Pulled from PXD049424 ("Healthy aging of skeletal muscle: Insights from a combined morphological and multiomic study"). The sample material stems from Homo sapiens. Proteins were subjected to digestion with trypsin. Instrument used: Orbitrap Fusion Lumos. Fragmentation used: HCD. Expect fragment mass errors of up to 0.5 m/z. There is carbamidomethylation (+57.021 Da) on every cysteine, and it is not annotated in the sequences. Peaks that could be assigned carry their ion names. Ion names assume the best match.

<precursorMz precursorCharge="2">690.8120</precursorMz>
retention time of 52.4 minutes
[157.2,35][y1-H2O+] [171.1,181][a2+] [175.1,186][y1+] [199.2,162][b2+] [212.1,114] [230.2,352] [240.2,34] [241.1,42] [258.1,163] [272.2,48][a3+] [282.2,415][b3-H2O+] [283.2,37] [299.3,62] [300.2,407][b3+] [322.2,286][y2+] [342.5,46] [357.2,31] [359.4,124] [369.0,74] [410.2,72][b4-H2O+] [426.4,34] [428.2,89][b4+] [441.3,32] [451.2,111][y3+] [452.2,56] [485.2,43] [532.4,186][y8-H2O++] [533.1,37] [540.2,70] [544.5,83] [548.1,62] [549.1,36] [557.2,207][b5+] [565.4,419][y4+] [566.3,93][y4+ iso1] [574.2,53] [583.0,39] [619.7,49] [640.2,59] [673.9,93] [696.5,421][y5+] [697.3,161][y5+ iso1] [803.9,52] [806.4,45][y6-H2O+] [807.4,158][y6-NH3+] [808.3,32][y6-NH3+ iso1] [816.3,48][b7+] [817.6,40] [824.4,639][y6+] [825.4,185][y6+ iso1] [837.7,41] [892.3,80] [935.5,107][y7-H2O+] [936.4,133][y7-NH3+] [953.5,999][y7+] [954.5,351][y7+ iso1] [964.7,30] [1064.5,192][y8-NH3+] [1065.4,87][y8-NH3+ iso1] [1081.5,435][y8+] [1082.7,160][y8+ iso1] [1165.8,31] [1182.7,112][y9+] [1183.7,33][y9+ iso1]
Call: (fo)-GITQEQMNEFR (85%) / another sequence or form (15%)
Monoisotopic mass: 1379.6140 Da
Error: -3.3 ppm
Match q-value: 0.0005
Observed mass: 1379.609 Da
Order not fixed by the main ion series: G1-I2